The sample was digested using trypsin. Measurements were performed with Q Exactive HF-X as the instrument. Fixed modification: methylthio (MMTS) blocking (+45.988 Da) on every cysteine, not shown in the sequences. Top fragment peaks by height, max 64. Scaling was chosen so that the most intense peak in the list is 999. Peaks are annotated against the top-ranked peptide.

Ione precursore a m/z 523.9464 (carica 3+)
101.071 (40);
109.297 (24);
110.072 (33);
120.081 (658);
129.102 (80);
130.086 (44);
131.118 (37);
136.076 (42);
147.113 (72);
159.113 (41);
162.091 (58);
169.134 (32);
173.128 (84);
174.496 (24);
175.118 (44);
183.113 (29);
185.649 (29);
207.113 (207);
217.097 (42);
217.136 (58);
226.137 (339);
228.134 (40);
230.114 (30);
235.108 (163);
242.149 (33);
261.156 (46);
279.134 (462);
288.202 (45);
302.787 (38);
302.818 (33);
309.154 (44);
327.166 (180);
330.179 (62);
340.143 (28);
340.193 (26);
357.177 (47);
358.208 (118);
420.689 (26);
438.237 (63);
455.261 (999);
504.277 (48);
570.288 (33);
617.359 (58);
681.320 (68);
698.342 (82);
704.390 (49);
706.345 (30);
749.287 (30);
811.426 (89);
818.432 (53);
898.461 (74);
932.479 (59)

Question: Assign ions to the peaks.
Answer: 101.071 = imm Q, 120.081 = imm F, 129.102 = y1-H2O, 130.086 = y1-NH3, 147.113 = y1, 207.113 = int(FS-CO), 217.097 = int(FS-H2O), 228.134 = y4 2+, 235.108 = int(FS), 242.149 = int(LQ), 261.156 = y2, 309.154 = int(PPN), 357.177 = int(LQD), 358.208 = y3, 438.237 = y4-NH3, 455.261 = y4, 570.288 = y5, 681.320 = y6-NH3, 698.342 = y6, 811.426 = y7, 898.461 = y8

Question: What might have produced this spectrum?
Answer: GEIPKFSLQDPPNK
ID confidence: 0.99
Could also be: nothing close

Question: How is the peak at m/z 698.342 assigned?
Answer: The peak at m/z 698.342 is the ion y6, which here means the last 6 residues (QDPPNK), charge 1+.

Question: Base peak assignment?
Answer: That peak, m/z 455.261, is y4: the last 4 residues (PPNK), charge 1+.

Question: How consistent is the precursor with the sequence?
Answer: From the calculated m/z, 523.9472, an error of -1.6 ppm follows.

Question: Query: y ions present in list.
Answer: y1, y2, y3, y4, y5, y6, y7 and y8.